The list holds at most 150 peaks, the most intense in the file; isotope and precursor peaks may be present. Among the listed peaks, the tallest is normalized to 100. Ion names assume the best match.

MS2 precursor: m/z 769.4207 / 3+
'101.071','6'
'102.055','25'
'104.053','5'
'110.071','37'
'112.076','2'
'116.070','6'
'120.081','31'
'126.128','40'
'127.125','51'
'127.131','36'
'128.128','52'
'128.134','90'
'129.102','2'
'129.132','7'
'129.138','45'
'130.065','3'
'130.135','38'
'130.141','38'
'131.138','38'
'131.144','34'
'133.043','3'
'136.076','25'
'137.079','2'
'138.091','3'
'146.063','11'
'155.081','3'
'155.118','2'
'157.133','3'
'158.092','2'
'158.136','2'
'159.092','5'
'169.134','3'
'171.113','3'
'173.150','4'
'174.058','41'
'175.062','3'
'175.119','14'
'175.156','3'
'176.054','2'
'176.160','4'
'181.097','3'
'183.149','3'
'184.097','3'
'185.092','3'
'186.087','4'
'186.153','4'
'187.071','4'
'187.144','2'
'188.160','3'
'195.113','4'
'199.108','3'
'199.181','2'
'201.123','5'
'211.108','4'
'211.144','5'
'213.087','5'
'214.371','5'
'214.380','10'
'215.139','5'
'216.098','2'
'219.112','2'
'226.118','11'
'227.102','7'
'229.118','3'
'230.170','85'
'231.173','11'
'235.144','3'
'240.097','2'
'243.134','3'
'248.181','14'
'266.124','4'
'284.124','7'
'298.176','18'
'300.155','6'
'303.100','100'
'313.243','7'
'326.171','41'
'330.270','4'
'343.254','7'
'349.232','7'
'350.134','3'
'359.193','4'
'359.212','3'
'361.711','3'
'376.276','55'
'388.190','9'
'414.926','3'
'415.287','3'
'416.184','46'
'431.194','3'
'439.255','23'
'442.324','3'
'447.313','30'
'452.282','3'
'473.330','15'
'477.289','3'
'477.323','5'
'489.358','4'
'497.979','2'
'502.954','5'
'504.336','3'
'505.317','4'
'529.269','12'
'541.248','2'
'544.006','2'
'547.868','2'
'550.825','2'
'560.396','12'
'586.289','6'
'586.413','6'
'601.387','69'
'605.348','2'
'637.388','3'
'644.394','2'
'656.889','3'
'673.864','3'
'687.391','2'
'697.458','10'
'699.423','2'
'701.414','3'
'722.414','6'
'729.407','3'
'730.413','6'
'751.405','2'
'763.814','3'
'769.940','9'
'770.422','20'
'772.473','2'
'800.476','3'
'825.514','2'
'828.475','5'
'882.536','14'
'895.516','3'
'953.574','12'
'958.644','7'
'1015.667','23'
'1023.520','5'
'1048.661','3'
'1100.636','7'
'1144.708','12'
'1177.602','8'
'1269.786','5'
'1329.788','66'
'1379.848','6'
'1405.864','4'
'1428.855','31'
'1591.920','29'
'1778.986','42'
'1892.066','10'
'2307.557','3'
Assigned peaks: 101.071 (imm(Q)); 102.055 (imm(E)); 104.053 (imm(M)); 126.128 (tag reporter); 127.125 (tag reporter); 127.131 (tag reporter); 128.128 (tag reporter); 128.134 (tag reporter); 129.132 (tag reporter); 129.138 (tag reporter); 130.135 (tag reporter); 130.141 (tag reporter); 131.138 (tag reporter); 131.144 (tag reporter); 136.076 (imm(Y)); 137.079 (imm(Y) iso1); 146.063 (a1); 158.092 (int GQ-CO); 171.113 (int LG); 174.058 (b1); 175.062 (b1 iso1); 186.087 (int GQ); 187.071 (int GE); 215.139 (int EL-CO); 226.118 (int PQ); 230.170 (cleaved tag); 231.173 (cleaved tag iso1); 243.134 (int EL); 300.155 (int LGE); 303.100 (b2); 350.134 (int GEY); 376.276 (y1); 388.190 (a3); 415.287 (int GK(tmt)); 416.184 (b3); 504.336 (y2); 529.269 (b4); 586.289 (b5); 601.387 (y3); 656.889 (y8-NH3++); 958.644 (y4); 1015.667 (y5); 1144.708 (y6); 1329.788 (y8); 1428.855 (y9); 1591.920 (y10)
Likeliest peptide: (ac)-MELLGEYVGQEGK(tmt)PQK(tmt)
Certainty: 0.99
PTMs: acetylation on the N-terminus, a TMT 6/10/11-plex tag on K13 and a TMT 6/10/11-plex tag on K16
Calculated mass: 2305.2394 Da
Error: +0.4 ppm
Explained intensity: 64%
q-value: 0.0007
From protein: EKC/KEOPS complex subunit GON7 (GON7, Q9BXV9)
Position in protein: 1-16

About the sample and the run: Derived from Homo sapiens. Conditions of this sample: material: esophageal biopsy; multiplexed: Barrett's esophagus, paired adjacent normal and non-Barrett's control biopsies. Enzyme used for proteolysis: trypsin. MS used: Q Exactive HF-X. Where isotope peaks gave a fragment's charge, it was converted to its singly charged m/z.